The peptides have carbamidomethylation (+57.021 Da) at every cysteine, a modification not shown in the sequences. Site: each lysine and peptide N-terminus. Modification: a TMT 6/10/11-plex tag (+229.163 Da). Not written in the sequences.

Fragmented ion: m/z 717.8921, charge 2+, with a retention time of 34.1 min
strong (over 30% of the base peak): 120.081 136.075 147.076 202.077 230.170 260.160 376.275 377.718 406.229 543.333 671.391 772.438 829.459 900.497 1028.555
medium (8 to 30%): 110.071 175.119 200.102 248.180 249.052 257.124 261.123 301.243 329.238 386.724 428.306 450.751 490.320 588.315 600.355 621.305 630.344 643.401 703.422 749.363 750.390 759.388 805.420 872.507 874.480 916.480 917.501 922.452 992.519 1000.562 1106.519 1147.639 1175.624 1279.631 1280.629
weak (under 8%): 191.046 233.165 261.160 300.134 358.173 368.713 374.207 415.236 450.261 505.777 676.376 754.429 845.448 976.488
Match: VVDGATGAQFLQ
Confidence in the match: 0.99
Other possibilities: none close
Share of listed intensity explained: 52% | Backbone bonds with an ion: 11 of 11 | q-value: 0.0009 | Precursor neutral mass: 1433.770 Da | Residues the ladder does not order: none
Ion assignments: 120.081 = F immonium, 147.076 = y1+, 200.102 = AQ internal, 230.170 = cleaved tag, 233.165 = FL-CO internal, 257.124 = GAQ internal, 260.160 = y2+, 261.160 = FL internal, 301.243 = a1+, 329.238 = b1+, 358.173 = TGAQ internal, 428.306 = b2+, 543.333 = b3+, 600.355 = b4+, 643.401 = a5+, 671.391 = b5+, 754.429 = b6-H2O+, 772.438 = b6+, 829.459 = b7+, 872.507 = a8+, 900.497 = b8+, 1000.562 = a9+, 1028.555 = b9+, 1175.624 = b10+

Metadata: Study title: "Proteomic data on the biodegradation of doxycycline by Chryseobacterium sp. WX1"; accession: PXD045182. The biological source of the sample is Chryseobacterium sp. P567. Conditions of this sample: strain: WX1; material: cells; time: 24 h; medium: doxycycline degradation medium. The protease here was trypsin. Instrument: Orbitrap Exploris 480, HCD.